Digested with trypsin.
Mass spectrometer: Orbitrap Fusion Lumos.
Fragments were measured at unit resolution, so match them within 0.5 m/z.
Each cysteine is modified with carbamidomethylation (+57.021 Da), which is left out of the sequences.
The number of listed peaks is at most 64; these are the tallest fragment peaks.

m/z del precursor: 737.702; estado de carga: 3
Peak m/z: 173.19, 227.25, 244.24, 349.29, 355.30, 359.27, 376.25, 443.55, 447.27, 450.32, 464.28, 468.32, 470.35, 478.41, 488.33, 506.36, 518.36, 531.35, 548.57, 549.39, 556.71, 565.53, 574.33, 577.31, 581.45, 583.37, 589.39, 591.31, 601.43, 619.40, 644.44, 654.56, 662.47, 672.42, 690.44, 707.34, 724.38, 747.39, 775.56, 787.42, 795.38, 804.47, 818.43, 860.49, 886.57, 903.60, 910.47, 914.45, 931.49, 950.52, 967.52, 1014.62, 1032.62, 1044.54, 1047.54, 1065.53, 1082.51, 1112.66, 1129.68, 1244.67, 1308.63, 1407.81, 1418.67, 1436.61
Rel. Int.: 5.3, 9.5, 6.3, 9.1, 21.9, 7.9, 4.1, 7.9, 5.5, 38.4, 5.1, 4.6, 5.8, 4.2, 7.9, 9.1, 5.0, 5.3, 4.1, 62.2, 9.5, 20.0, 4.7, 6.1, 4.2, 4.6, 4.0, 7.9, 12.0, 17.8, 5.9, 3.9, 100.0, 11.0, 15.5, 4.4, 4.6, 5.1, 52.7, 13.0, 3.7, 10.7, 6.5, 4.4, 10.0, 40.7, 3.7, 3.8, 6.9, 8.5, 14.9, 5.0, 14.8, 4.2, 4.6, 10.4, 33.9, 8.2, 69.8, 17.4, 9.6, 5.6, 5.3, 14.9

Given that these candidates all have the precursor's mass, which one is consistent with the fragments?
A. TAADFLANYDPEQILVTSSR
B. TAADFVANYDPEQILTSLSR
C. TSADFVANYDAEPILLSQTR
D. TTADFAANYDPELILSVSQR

A
Compare the matched b and y ions: 22 for A, 4 for B, 2 for C and 1 for D.

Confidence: very high
Peak labels:
  173.19 b2
  349.29 y3
  359.27 b4
  450.32 y4
  488.33 b5-H2O
  506.36 b5
  531.35 y5-H2O
  549.39 y5
  565.53 y10^2
  581.45 b11-H2O^2
  601.43 b6-H2O
  619.40 b6
  644.44 y6-H2O
  662.47 y6
  672.42 b7-H2O
  690.44 b7
  775.56 y7
  787.42 b8-NH3
  804.47 b8
  886.57 y8-NH3
  903.60 y8
  950.52 b9-NH3
  967.52 b9
  1014.62 y9-H2O
  1032.62 y9
  1065.53 b10-NH3
  1082.51 b10
  1112.66 y10-NH3
  1129.68 y10
  1244.67 y11
  1308.63 b12
  1407.81 y12
  1418.67 b13-H2O
  1436.61 b13